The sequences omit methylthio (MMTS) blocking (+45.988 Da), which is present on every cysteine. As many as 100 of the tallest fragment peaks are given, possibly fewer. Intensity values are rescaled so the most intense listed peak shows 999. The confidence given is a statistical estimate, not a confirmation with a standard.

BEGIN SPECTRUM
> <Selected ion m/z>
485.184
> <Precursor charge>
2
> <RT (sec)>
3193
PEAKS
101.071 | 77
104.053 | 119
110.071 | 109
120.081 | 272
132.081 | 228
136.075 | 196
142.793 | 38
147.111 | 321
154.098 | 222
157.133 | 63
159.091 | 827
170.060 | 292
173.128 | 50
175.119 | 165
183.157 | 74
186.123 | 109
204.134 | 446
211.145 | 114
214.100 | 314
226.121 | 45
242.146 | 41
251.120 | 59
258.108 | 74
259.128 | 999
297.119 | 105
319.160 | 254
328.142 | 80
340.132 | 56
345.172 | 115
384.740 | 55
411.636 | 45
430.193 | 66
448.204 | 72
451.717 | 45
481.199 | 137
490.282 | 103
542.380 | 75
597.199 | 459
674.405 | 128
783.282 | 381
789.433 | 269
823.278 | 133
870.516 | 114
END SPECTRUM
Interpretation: WWCEDGK
Estimated confidence: very high
Chemical formula: C43H56N10O12S2
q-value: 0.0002
Order taken from the database: none
Peaks accounted for: 147.111 -> y1, 159.091 -> imm(W), 186.123 -> y2-H2O, 204.134 -> y2, 319.160 -> y3, 345.172 -> a2, 430.193 -> y4-H2O, 448.204 -> y4, 597.199 -> y5, 783.282 -> y6

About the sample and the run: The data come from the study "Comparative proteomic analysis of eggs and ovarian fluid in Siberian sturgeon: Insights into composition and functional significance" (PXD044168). Material from Acipenser baerii was analysed. Comparative proteomic study of eggs and ovarian fluid collected from the same five hormonally stimulated Siberian sturgeon females in the spawning season. The aim was to characterise the protein composition of both materials and identify differentially abundant proteins and their functions. The digestion used trypsin. Instrument of acquisition: Orbitrap Exploris 480.